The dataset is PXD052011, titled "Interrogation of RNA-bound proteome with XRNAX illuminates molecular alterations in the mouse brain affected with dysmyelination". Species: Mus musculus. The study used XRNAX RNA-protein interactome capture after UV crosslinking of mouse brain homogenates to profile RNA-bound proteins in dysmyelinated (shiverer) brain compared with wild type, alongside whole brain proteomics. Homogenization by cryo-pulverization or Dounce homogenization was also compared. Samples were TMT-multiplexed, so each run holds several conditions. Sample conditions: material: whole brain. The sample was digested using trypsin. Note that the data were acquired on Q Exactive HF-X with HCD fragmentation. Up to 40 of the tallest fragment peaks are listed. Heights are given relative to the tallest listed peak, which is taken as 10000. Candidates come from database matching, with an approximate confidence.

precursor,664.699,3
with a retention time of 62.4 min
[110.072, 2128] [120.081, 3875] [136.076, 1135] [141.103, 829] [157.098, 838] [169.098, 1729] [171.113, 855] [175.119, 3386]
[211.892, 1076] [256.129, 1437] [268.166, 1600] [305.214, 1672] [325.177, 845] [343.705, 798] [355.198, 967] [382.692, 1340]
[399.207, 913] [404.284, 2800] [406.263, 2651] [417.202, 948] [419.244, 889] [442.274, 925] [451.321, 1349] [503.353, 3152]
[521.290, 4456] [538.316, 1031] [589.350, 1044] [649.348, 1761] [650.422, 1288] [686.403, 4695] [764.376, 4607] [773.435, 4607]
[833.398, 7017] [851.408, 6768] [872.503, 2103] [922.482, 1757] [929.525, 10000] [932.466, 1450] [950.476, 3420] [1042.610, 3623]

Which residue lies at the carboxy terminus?
Arginine (R).

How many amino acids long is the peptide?
Its length is 16 residues.

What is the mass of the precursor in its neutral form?
Evaluating 3 × (m/z − 1.00728) gives 1991.075 Da.

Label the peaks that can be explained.
y1 +R 175.12, y3 +MI 419.24, y5 +AV 589.35, y6 +P 686.40, y6^2 343.71, y7 +S 773.44, y8 +V 872.50, y9 +G 929.53, y10 +I 1042.61, b1 +[TMTpro]-T 406.26, b2 +D 521.29, b3 +Q 649.35, b4 +D 764.38, b5 +S 851.41, b6 +V 950.48, b5-H2O 833.40, b6-H2O 932.47, a6 922.48, int PA-CO 141.10, int GV 157.10, int PA 169.10, int IG 171.11, int SPA 256.13, int PAV 268.17, int VSPA 355.20, int PAVM 399.21, cleaved tag 305.21

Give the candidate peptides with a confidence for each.
[TMTpro]-TDQDSVIGVSPAVMIR - high

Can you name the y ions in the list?
y1, y3, y5, y6, y7, y8, y9 and y10.

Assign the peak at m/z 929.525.
The signal at m/z 929.525 is annotated y9: the last 9 residues (GVSPAVMIR), charge 1+.

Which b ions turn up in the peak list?
b1, b2, b3, b4, b5 and b6.

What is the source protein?
MAP kinase-activating death domain protein (Madd, Q80U28), residues 1173 to 1188.